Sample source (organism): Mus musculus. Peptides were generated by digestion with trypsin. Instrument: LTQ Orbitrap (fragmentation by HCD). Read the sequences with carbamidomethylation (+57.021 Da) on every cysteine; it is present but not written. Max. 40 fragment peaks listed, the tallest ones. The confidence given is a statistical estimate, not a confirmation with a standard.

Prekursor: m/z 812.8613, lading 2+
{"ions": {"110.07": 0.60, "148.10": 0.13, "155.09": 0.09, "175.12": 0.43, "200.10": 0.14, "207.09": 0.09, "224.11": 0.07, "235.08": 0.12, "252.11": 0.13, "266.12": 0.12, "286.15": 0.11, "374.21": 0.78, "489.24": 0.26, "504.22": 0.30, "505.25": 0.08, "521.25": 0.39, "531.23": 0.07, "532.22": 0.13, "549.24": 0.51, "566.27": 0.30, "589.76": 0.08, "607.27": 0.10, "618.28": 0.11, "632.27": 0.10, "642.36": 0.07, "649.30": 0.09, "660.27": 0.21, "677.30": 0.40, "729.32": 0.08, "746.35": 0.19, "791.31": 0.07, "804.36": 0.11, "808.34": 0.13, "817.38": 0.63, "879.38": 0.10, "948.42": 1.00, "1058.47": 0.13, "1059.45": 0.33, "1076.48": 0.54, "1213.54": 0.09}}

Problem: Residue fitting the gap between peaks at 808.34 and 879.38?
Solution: The spacing comes out at 71.04. That corresponds to alanine (A), residue mass 71.04.

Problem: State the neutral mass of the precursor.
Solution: Computed: 1623.708 Da. Method: (m/z − 1.00728) × 2.

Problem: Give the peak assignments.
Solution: 175.12 y1+ +R, 374.21 y3+ +AQ, 489.24 y4+ +D, 618.28 y5+ +E, 746.35 y6+ +Q, 817.38 y7+ +A, 948.42 y8+ +M, 1076.48 y9+ +Q, 1213.54 y10+ +H, 607.27 y10++, 549.24 b5+, 677.30 b6+ +Q, 808.34 b7+ +M, 879.38 b8+ +A, 504.22 b9++ +Q, 286.15 y2-NH3+, 729.32 y6-NH3+, 1058.47 y9-H2O+, 1059.45 y9-NH3+, 531.23 b5-H2O+, 532.22 b5-NH3+, 660.27 b6-NH3+, 791.31 b7-NH3+, 521.25 a5+, 649.30 a6+, 804.36 precursor-NH3++, 200.10 int. AQ, 224.11 int. NH-CO, 252.11 int. NH, 266.12 int. HQ, 110.07 imm H

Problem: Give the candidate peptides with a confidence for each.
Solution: (-17.03)-QSVNHQMAQEDAQR
Reliability: 99%

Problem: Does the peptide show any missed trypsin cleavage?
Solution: No.

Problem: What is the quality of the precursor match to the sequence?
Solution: That is an error of +1.3 ppm, since the calculated m/z is 812.8603.

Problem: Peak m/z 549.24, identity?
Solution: You are looking at b5+ at m/z 549.24, which corresponds to the first 5 residues (QSVNH), charge 1+.

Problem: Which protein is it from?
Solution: Annexin A7 (Anxa7, Q07076), residues 310 to 323.